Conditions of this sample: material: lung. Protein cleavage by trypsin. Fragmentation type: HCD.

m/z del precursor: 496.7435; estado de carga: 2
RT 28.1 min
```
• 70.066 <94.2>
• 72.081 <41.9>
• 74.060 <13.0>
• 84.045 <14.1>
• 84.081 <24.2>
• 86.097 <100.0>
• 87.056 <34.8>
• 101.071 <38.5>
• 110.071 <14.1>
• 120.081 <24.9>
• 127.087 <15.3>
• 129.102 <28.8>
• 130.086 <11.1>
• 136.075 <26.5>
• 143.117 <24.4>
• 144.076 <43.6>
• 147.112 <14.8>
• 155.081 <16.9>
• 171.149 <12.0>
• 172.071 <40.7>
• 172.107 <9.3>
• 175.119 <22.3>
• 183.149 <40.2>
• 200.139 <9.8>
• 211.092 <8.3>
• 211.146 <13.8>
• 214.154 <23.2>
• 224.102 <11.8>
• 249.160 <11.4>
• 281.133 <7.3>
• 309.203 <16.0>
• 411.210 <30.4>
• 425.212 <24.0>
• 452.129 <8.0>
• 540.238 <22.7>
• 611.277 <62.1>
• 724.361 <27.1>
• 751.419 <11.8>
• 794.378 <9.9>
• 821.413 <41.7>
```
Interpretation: [Carbamidomethyl]-GGPLADSYR
Estimated confidence: 0.70
Observed mass: 991.472 Da
Peak labels:
immonium P: 70.066
immonium L/I: 86.097
a1: 87.056
internal GP-CO: 127.087
immonium Y: 136.075
a2: 144.076
internal GP: 155.081
b2: 172.071
y1: 175.119
internal PL-CO: 183.149
internal PL: 211.146
y7++: 411.210
y3: 425.212
y4: 540.238
y5: 611.277
y6: 724.361
y7: 821.413